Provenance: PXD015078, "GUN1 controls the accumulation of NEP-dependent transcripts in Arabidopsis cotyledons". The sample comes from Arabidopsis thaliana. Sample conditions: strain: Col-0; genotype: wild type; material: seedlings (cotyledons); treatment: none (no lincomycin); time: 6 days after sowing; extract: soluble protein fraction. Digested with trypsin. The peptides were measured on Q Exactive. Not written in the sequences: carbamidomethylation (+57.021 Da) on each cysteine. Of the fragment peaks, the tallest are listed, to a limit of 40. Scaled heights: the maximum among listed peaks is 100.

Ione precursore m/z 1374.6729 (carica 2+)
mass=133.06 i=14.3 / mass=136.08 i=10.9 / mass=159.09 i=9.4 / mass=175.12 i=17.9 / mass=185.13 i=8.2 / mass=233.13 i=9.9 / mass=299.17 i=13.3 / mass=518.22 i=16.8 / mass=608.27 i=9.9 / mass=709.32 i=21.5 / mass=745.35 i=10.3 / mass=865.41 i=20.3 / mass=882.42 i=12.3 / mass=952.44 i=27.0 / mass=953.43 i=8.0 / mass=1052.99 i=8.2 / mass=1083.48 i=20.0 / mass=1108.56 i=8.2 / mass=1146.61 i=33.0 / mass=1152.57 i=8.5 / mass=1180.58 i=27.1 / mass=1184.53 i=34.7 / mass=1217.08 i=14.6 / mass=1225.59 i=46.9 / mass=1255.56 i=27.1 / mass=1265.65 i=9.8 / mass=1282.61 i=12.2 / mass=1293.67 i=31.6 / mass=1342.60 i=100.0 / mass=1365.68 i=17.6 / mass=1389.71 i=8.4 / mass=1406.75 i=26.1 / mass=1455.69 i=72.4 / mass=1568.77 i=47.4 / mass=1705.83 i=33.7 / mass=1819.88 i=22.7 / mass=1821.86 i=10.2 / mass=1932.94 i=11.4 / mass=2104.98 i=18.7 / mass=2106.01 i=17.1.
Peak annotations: y1 +R at 175.12; y4 +CCL at 608.27; y5 +T at 709.32; y7 +GV at 865.41; y8 +S at 952.44; y9 +M at 1083.48; y10 +T at 1184.53; y11 +A at 1255.56; y12 +S at 1342.60; y13 +I at 1455.69; y14 +L at 1568.77; y15 +H at 1705.83; y16 +N at 1819.88; y22 2+ at 1225.59; y23 2+ +N at 1282.61; b2 +LA at 185.13; b3 +N at 299.17; b11 at 1180.58; b12 +L at 1293.67; b13 +I at 1406.75; y22-NH3 2+ at 1217.08; b13-NH3 at 1389.71; precursor-H2O 2+ at 1365.68; int(PTFGD) at 518.22
Top hit: LANPTFGDLNHLISATMSGVTCCLR 99%
Mass error: +4.3 ppm
Matched intensity: 77%
Backbone bonds with an ion: 15 of 24
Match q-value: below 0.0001
Stretches of unproven order: L1-A2, P4-L9, G19-V20, C22-L24